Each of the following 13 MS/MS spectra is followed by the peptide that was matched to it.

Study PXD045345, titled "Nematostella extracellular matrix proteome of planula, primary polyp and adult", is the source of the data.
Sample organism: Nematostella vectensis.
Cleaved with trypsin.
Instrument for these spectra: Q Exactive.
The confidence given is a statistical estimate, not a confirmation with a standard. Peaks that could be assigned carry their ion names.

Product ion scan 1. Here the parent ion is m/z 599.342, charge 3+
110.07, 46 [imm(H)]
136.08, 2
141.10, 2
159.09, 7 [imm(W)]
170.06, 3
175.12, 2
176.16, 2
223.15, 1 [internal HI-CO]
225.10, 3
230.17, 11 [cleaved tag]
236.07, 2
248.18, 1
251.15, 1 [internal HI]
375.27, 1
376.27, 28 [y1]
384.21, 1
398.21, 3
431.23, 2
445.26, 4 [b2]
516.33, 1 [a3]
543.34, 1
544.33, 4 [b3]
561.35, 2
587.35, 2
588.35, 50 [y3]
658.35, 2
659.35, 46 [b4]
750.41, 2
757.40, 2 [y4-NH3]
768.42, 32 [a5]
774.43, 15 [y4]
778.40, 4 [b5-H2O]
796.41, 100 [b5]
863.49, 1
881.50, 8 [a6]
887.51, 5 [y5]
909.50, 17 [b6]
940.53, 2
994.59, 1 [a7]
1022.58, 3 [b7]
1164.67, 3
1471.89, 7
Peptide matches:
  [+229.1629]-SQVDHIIWPDK[+229.1629], almost certain
Mods: a TMT 6/10/11-plex tag on the N-terminus and a TMT 6/10/11-plex tag on K11

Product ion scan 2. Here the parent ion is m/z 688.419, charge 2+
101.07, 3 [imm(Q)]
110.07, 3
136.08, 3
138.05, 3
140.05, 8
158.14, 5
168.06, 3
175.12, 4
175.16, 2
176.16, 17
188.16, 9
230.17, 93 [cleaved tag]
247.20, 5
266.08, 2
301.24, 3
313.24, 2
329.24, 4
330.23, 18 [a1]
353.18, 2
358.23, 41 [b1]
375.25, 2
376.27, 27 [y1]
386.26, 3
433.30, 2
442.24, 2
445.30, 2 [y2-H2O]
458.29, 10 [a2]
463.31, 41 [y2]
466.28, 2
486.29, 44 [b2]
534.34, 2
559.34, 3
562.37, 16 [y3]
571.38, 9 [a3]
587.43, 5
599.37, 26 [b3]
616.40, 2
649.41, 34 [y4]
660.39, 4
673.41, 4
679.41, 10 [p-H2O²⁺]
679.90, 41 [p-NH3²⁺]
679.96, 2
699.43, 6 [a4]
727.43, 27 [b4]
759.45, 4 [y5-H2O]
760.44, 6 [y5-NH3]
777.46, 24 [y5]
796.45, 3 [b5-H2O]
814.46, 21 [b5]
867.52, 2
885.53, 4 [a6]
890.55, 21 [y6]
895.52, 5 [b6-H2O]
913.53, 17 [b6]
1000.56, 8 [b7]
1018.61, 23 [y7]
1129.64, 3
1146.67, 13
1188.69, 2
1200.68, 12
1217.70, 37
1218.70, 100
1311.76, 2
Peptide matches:
  [+229.1629]-QQLQSVSK[+229.1629], almost certain
Mods: a TMT 6/10/11-plex tag on the N-terminus and a TMT 6/10/11-plex tag on K8

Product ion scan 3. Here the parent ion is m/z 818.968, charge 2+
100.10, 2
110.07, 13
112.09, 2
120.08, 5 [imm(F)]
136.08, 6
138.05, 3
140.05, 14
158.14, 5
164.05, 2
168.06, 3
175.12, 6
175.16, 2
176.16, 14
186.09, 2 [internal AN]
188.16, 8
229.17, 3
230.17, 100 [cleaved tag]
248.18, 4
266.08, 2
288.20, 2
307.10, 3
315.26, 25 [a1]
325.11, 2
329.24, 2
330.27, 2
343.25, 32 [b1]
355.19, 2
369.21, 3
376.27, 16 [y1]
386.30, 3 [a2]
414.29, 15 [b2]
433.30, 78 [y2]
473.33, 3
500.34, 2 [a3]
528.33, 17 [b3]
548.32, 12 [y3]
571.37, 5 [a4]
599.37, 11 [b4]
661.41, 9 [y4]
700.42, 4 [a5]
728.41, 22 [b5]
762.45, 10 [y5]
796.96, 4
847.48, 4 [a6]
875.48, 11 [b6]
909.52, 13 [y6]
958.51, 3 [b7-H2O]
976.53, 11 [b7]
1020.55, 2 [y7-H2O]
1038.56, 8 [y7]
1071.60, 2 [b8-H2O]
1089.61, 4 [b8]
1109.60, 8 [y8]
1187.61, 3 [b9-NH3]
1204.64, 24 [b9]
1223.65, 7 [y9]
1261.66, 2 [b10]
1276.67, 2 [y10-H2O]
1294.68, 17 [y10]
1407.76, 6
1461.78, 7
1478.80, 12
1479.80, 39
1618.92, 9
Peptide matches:
  [+229.1629]-IANAEFTLDGK[+229.1629], almost certain
Mods: a TMT 6/10/11-plex tag on the N-terminus and a TMT 6/10/11-plex tag on K11

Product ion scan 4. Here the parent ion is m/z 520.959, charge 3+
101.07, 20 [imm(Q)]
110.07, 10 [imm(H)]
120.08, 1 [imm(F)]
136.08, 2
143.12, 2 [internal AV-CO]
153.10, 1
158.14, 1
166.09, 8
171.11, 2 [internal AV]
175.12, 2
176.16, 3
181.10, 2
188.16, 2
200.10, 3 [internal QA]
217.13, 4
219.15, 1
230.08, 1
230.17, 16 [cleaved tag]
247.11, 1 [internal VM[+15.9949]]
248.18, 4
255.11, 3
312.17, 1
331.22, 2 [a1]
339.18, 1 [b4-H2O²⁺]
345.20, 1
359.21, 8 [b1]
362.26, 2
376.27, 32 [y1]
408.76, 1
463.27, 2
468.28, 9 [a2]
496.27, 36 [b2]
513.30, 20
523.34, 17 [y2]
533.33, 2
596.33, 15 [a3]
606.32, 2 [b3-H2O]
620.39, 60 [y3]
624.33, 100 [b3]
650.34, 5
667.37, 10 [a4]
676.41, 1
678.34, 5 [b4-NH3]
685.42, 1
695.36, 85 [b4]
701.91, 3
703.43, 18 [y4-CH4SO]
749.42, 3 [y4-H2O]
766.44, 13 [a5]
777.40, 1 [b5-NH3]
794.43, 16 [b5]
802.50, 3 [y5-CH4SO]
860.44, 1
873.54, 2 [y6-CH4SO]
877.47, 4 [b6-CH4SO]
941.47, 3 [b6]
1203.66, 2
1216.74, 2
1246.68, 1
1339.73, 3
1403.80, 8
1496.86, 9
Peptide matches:
  [+229.1629]-EHQAVM[+15.9949]PFK[+229.1629], almost certain
Mods: a TMT 6/10/11-plex tag on the N-terminus, oxidation on M6 and a TMT 6/10/11-plex tag on K9

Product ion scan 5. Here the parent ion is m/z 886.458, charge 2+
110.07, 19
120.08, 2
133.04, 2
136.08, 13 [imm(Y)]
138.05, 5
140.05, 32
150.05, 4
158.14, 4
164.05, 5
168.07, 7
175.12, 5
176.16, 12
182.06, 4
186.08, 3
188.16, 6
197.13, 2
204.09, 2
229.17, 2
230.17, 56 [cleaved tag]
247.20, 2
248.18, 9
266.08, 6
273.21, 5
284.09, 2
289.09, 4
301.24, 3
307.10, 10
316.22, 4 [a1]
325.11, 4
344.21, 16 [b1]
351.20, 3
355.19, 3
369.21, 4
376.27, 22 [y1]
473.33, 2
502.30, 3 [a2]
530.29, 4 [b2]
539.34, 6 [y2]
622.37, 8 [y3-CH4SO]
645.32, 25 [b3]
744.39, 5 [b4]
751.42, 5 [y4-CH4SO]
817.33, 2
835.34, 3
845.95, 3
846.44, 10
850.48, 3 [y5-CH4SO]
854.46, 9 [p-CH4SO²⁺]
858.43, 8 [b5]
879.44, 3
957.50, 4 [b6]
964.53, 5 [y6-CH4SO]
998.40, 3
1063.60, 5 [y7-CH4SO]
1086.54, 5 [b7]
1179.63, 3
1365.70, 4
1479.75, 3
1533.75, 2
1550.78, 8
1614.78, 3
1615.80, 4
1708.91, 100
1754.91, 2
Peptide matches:
  [+229.1629]-NWDVNVEM[+15.9949]YK[+229.1629], almost certain
Mods: a TMT 6/10/11-plex tag on the N-terminus, oxidation on M8 and a TMT 6/10/11-plex tag on K10

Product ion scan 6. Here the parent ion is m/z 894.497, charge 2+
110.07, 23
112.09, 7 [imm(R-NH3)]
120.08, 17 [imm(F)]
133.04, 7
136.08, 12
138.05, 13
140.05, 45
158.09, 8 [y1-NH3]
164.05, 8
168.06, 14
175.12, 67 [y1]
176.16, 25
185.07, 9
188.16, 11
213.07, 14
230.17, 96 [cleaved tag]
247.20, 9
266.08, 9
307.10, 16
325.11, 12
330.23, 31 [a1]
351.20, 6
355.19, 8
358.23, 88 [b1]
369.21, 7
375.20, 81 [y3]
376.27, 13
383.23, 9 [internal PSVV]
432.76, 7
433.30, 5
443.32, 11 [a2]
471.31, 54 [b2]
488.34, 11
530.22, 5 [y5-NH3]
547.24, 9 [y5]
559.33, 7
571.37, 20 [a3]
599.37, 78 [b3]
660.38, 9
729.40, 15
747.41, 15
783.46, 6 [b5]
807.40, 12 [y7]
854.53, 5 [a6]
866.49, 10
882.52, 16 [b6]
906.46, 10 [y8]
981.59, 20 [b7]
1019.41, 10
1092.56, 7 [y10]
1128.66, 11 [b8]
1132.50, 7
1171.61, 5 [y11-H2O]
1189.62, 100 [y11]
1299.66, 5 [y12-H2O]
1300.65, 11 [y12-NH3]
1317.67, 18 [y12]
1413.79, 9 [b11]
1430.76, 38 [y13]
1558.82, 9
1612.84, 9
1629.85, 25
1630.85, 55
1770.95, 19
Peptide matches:
  [+229.1629]-QLQPSVVFIGDAER, almost certain
Mods: a TMT 6/10/11-plex tag on the N-terminus

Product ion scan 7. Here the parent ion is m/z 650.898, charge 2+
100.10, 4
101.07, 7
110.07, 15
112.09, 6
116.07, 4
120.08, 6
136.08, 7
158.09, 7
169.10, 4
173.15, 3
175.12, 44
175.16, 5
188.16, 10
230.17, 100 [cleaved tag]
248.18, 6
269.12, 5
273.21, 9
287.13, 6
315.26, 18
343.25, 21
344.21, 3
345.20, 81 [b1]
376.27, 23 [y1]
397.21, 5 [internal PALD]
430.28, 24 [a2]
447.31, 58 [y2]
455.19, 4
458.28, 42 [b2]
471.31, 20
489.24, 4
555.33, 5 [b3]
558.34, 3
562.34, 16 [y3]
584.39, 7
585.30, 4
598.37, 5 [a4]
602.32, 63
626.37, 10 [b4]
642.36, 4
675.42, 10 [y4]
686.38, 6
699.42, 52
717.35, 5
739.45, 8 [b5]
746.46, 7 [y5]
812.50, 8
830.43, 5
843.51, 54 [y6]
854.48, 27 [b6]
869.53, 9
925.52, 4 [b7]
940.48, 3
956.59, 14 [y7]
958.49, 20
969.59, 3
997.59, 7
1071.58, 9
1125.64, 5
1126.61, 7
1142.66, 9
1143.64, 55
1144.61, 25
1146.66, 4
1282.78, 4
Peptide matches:
  [+229.1629]-DLPALDAK[+229.1629], almost certain
Mods: a TMT 6/10/11-plex tag on the N-terminus and a TMT 6/10/11-plex tag on K8

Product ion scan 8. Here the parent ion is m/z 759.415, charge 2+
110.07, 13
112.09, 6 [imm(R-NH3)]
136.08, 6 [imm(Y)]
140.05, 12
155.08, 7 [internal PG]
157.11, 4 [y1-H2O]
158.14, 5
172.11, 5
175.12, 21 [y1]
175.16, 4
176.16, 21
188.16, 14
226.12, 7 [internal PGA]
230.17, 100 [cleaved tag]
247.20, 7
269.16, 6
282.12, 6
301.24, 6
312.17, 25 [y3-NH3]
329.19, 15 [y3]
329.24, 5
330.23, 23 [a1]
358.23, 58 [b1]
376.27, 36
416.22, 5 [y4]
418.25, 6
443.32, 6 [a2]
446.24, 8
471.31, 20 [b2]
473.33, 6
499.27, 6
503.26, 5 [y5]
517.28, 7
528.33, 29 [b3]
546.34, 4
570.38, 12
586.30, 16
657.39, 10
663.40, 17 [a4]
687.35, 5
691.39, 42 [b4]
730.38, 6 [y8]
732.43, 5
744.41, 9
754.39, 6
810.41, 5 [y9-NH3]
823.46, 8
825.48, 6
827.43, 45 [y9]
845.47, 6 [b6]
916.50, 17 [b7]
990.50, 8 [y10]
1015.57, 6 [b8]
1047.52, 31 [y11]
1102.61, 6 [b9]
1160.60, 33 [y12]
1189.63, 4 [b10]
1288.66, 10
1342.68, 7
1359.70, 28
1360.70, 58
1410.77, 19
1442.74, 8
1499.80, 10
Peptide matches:
  [+229.1629]-QLGYPGAVSSPGR, almost certain
Mods: a TMT 6/10/11-plex tag on the N-terminus

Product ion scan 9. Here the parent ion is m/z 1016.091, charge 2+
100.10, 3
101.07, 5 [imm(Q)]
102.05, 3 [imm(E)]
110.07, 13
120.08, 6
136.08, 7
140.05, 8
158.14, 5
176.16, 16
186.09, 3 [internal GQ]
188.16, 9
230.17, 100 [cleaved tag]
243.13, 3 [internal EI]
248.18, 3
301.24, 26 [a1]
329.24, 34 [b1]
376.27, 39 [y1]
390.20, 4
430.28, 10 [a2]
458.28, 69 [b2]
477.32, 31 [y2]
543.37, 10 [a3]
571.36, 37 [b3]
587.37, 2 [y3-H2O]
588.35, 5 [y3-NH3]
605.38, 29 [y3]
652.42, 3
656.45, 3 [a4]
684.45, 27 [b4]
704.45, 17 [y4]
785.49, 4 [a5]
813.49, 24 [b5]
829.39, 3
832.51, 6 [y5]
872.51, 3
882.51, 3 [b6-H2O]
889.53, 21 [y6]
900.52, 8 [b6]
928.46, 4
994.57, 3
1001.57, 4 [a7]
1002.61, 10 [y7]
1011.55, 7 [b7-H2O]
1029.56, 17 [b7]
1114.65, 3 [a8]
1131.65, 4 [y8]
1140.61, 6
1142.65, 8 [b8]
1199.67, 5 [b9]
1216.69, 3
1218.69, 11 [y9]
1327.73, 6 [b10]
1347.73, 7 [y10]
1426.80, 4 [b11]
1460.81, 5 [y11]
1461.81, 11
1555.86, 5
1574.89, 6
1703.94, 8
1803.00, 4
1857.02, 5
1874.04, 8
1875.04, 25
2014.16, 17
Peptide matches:
  [+229.1629]-VEILESELGQVQTK[+229.1629], almost certain
Mods: a TMT 6/10/11-plex tag on the N-terminus and a TMT 6/10/11-plex tag on K14

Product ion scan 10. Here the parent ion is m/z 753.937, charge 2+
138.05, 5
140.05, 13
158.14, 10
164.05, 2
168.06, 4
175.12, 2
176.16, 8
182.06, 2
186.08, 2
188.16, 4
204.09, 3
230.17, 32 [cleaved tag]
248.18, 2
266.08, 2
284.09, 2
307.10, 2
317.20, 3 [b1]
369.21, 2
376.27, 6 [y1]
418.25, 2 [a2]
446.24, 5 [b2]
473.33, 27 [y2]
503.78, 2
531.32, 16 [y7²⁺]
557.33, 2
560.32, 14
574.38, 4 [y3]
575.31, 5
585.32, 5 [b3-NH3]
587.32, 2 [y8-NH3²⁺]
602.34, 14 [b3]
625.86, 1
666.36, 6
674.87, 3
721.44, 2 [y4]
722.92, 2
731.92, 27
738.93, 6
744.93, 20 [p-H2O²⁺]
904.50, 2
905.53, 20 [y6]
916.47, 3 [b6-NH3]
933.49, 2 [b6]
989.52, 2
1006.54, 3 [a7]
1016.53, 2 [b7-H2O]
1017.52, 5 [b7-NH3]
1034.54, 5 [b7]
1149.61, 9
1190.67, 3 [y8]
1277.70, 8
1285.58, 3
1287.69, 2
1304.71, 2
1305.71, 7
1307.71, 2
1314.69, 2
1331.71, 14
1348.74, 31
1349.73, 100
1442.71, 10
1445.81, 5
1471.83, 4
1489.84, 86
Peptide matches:
  [+229.1629]-SERPSFTPK[+229.1629], almost certain
Mods: a TMT 6/10/11-plex tag on the N-terminus and a TMT 6/10/11-plex tag on K9

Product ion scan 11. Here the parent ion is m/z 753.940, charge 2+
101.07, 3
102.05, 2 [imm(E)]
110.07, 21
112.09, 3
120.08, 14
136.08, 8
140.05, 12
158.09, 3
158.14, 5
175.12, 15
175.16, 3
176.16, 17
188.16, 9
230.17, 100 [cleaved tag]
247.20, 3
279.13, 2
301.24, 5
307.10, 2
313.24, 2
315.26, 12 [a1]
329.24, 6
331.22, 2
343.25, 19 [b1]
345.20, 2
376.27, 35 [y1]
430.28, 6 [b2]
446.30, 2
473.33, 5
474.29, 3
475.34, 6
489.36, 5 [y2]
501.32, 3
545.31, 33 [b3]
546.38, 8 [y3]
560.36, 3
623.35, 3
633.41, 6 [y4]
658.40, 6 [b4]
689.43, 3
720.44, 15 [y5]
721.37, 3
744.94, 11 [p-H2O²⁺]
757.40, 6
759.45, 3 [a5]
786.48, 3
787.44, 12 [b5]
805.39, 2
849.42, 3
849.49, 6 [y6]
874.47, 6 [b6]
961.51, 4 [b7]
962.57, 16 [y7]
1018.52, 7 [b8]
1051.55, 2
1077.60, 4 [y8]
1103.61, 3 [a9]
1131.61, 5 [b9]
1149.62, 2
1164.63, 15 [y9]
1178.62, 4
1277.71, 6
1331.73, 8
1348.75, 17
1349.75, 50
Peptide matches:
  [+229.1629]-LSDLESSGLK[+229.1629], almost certain
Mods: a TMT 6/10/11-plex tag on the N-terminus and a TMT 6/10/11-plex tag on K10

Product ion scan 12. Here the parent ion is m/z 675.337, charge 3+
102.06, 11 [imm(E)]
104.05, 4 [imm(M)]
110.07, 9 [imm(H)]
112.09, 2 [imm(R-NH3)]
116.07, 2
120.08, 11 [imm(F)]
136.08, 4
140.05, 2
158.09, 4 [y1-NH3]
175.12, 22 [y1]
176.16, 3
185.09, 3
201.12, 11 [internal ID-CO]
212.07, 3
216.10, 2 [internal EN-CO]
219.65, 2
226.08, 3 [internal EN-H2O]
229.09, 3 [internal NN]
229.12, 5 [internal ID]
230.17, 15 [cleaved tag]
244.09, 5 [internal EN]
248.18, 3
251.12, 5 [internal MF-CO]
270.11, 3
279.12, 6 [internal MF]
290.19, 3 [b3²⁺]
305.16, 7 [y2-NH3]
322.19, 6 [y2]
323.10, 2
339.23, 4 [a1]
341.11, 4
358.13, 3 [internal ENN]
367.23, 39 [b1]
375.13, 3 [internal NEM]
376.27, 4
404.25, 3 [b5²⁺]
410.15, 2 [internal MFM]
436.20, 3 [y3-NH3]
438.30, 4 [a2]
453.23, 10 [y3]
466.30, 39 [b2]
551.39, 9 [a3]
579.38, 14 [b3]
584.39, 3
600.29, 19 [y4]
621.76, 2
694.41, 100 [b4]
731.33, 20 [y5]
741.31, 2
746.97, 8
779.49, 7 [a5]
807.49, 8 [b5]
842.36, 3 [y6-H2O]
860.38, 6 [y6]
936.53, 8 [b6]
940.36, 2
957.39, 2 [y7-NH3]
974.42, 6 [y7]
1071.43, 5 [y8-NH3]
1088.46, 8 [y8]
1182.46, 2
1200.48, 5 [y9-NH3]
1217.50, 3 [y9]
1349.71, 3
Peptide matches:
  [+229.1629]-HVIDIENNEMFMFR, almost certain
Mods: a TMT 6/10/11-plex tag on the N-terminus

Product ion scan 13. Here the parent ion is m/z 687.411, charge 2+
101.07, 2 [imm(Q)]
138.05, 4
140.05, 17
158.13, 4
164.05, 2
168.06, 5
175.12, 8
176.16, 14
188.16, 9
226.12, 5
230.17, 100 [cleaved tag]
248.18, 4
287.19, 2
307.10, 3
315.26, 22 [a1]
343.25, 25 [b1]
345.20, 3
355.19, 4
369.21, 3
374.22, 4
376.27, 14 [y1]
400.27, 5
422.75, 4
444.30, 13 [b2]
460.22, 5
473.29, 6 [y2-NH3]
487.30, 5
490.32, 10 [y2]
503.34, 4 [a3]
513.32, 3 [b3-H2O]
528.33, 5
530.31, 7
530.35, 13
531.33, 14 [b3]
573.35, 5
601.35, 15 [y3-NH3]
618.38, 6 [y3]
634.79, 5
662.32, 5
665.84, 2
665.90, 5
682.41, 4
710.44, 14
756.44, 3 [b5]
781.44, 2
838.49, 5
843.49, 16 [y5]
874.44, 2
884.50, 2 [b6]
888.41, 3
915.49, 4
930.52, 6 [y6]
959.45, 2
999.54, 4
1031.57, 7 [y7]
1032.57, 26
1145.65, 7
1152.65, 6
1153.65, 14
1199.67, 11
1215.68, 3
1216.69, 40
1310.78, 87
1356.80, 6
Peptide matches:
  [+229.1629]-ITSPQQNK[+229.1629], almost certain
Mods: a TMT 6/10/11-plex tag on the N-terminus and a TMT 6/10/11-plex tag on K8